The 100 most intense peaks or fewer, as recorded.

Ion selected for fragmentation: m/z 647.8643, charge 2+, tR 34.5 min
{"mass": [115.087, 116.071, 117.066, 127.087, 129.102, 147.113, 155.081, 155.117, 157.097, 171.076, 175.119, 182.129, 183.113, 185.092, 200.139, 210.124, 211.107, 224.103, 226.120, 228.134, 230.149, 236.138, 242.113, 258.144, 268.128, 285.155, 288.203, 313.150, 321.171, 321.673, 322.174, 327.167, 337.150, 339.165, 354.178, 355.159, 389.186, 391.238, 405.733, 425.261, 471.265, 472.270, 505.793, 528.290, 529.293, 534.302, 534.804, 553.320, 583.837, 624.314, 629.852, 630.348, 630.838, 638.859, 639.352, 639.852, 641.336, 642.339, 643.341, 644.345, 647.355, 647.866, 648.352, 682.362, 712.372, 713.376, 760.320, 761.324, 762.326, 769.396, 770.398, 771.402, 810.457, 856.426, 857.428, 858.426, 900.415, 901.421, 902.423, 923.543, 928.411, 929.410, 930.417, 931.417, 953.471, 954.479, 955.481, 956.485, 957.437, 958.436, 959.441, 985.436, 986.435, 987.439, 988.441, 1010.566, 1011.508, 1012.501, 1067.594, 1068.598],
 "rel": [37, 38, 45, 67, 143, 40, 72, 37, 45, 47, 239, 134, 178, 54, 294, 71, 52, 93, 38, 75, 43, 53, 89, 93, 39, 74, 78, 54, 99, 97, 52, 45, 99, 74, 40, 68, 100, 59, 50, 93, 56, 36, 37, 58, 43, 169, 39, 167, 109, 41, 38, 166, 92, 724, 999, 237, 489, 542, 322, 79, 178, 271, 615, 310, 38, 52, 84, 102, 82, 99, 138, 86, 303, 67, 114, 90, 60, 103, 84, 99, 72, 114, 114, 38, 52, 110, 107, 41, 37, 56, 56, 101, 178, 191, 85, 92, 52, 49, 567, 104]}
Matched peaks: {"175.119": "y1 +R", "288.203": "y2 +L", "425.261": "y3 +H", "553.320": "y4 +Q", "682.362": "y5 +E", "810.457": "y6 +K", "405.733": "y6^2", "923.543": "y7 +L", "1010.566": "y8 +S", "505.793": "y8^2", "1067.594": "y9 +G", "534.302": "y9^2", "583.837": "y10^2 +V", "228.134": "b2 +QV", "285.155": "b3 +G", "210.124": "b2-H2O", "211.107": "b2-NH3", "268.128": "b3-NH3", "354.178": "b4-H2O", "355.159": "b4-NH3", "200.139": "a2", "638.859": "prec-H2O^2", "639.352": "prec-NH3^2", "647.866": "prec^2", "129.102": "internal VG-CO", "157.097": "internal VG", "230.149": "internal KE-CO", "258.144": "internal KE", "534.804": "y9^2 13C", "639.852": "prec-NH3^2 13C", "1068.598": "y9 13C"}
Top hit: QVGSLKEQHLR
Probability: 99%
Modified residues: none | Chemical formula: C55H95N19O17 | Calculated monoisotopic mass: 1293.7153 Da | Precursor mass error: -1.0 ppm | Matched intensity: 45% | Bond coverage: 10 of 10 | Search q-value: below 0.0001 | Protein: Sarcolemmal membrane-associated protein (Slmap, Q3URD3) | Location: 738-748 | Order not fixed by the main ion series: none

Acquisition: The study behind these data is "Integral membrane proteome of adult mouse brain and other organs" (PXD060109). Sample species: Mus musculus. The sample: genotype: wild type; material: bladder; extract: integral membrane fraction (carbonate-extracted); time: adult. Digestion: trypsin.